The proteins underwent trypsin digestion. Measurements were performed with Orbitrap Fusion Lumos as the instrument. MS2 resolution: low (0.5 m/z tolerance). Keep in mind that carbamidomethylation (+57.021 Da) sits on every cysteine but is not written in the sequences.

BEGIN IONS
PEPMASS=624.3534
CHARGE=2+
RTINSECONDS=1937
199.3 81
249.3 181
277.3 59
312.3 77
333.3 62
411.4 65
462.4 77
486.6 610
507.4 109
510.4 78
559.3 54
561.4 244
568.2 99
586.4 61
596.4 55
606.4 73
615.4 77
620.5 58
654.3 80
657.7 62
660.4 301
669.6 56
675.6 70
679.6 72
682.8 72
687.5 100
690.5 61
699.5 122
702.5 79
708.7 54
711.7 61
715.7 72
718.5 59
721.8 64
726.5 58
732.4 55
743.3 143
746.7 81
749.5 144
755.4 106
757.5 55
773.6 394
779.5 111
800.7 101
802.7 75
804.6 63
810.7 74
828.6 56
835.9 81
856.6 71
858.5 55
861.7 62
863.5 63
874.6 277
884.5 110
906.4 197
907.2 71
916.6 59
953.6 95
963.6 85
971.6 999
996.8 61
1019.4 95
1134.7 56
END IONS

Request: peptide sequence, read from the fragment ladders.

Since the precursor at m/z 624.3534 has charge 2+, its neutral mass is 1246.692 Da.

Here is the y series, read from the C-terminus and starting from water plus a proton (19.018):
y? 333.3: +314.3 = maybe K/Q + W; order not shown
y? 462.4: +129.1 = E
y? 561.4: +99.0 = V
y? 660.4: +99.0 = V
y? 773.6: +113.2 = L/I
y? 874.6: +101.0 = T
y? 971.6: +97.0 = P
y? 1134.7: +163.1 = Y
What remains between the final y ion and the whole peptide (MH+)? 113.0 = L/I

In the b series, reading runs from the N-terminus and begins at a proton (1.007):
b2 277.3: +276.3 = maybe E + F, or E + M(+15.99), or L/I + Y; order not shown
b? 687.5: +410.2 = a stretch that the mass alone does not identify

So far the sequence reads LYPTLVVE[314.3], with masses in place of the unread parts. Each L may be isoleucine.

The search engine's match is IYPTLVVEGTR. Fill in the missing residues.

314.3 Da is GTR, whose residues add up to 314.170.
Calculated mass 1246.692 Da; observed 1246.692 Da.

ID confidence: 99%
Assignments:
249.3	a2
277.3	b2
333.3	y3
462.4	y4
486.6	y9^2
561.4	y5
568.2	y10^2
660.4	y6
687.5	b6
755.4	y7-H2O
773.6	y7
856.6	y8-H2O
874.6	y8
953.6	y9-H2O
971.6	y9
1134.7	y10